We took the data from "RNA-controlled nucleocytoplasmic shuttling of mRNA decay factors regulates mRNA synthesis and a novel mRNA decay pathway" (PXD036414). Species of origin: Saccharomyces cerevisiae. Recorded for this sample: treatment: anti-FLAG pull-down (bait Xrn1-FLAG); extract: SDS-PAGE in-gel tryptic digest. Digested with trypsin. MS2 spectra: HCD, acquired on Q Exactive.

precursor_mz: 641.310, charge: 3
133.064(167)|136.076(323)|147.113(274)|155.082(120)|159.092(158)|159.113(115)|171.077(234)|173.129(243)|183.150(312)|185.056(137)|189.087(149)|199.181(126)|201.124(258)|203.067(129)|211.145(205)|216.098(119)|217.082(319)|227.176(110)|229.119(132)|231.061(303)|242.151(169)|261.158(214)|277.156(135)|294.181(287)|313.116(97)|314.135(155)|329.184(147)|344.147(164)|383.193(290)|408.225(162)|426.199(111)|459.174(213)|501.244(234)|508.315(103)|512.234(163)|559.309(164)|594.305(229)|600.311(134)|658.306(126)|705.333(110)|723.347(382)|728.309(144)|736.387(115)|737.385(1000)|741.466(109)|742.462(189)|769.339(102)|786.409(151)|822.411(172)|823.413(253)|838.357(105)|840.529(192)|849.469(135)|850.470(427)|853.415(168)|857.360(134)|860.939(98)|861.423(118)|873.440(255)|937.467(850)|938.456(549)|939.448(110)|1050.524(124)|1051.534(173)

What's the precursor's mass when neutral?
1920.908 Da [(m/z − 1.00728) × 3].

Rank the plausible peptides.
TDPIGDEEQSINDTIFK (99%)

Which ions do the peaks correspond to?
147.113	y1 +K
294.181	y2 +F
508.315	y4 +TI
737.385	y6 +ND
850.470	y7 +I
853.415	y15²⁺
217.082	b2 +TD
314.135	b3 +P
728.309	b7
857.360	b8 +E
277.156	y2-NH3
189.087	a2
329.184	QSI internal
383.193	DPIG internal
512.234	PIGDE internal
Further peaks fit a co-eluting peptide: DDIDVEWFNK, charge 2, m/z 640.80; its peaks: b2 231.061, y2 261.158, b3 344.147, y3 408.225, b4 459.174, y4 594.305, y5 723.347, y6 822.411, y8 1050.524